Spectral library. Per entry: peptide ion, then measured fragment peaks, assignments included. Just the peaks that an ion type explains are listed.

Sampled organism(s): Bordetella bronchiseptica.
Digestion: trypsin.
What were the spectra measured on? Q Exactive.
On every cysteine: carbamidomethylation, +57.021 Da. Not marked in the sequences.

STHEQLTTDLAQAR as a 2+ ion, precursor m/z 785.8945
* 101.072:214 imm. Q
* 102.056:190 imm. E
* 110.072:1000 imm. H
* 175.119:347 y1
* 326.145:329 b3
* 455.190:224 b4
* 558.332:198 y5
* 583.248:176 b5
* 696.339:158 b6
* 774.415:144 y7
* 875.454:357 y8
* 988.548:148 y9
* 1116.605:184 y10
* 1245.631:191 y11
Match confidence: 99%